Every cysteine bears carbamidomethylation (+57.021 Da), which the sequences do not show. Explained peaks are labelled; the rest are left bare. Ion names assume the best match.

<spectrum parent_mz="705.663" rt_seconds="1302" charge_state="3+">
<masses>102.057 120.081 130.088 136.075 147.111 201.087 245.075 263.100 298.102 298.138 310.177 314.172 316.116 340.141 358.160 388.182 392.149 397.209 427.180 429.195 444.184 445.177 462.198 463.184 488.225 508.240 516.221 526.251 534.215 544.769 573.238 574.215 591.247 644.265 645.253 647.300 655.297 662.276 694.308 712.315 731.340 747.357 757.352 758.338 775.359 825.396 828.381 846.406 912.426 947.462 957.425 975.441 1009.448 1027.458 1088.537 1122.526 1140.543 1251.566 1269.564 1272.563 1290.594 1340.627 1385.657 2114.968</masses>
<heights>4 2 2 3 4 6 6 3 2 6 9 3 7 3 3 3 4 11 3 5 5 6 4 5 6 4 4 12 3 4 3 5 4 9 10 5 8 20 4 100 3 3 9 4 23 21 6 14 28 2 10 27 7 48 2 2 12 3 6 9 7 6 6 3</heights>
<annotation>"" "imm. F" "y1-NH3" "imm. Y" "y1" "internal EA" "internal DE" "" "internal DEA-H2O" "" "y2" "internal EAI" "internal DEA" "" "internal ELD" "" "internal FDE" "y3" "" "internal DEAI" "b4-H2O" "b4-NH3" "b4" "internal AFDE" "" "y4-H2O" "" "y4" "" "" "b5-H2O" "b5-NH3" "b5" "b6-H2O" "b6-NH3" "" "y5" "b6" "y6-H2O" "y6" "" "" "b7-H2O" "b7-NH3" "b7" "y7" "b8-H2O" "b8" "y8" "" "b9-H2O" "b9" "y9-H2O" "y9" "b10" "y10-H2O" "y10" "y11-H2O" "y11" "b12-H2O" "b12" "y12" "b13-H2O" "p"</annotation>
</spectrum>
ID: QAFDEAIAELDSLGEESYK
Confidence: high
Theoretical neutral mass: 2113.9692 Da
Bonds covered: 15 of 18
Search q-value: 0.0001
Neutral mass: 2113.967 Da

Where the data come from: Experimental condition: organism: Hordeum vulgare; strain: Golden Promise; material: embryo; extract: phosphopeptide enrichment (HAMMOC, titania). The peptides come from proteins digested with trypsin. Instrument used: TripleTOF 5600.